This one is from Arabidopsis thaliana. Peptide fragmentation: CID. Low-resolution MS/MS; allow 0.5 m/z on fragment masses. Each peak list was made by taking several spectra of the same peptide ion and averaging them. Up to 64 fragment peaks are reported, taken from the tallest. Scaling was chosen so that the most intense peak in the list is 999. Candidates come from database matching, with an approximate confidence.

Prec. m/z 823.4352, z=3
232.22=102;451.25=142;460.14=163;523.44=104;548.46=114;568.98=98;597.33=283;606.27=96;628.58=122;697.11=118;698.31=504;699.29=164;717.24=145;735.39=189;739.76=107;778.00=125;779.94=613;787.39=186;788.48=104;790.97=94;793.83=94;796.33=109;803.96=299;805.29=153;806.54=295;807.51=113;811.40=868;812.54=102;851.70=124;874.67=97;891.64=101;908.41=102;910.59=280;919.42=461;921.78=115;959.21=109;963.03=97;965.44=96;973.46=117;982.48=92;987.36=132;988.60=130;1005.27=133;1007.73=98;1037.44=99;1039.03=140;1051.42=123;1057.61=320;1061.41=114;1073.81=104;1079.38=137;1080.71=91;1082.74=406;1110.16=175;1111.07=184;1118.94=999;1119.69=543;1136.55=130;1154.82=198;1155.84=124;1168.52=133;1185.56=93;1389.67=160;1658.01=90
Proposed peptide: [iTRAQ8plex]-SLTEALC[Carbamidomethyl]GFQFVLTHLDGR - 99%
Chemical formula: C103[13C]7H174N29[15N]O32S
Monoisotopic mass: 2467.2836 Da
Explained intensity: 57%
Bonds covered: 16 of 18
Source protein: Chaperone protein dnaJ 3 (ATJ3, Q94AW8)
Location: 279-297
Taxon: Arabidopsis thaliana
Order not fixed by the main ion series: L16-D17, G18-R19
Marked peaks:
y2: 232.22
y4: 460.14
y5: 597.33
b3: 606.27
y6: 698.31
y6 isotope: 699.29
b4: 735.39
b11++: 779.94
b5: 806.54
b5 isotope: 807.51
y7: 811.40
y7 isotope: 812.54
y8: 910.59
b6: 919.42
y17-H2O++: 973.46
y17++: 982.48
b15++: 1005.27
y18++: 1039.03
y9: 1057.61
b16++ or b7-H2O: 1061.41
b7: 1079.38
b17-H2O++: 1110.16
b17++: 1118.94
b8: 1136.55
y10: 1185.56
y12: 1389.67
b12: 1658.01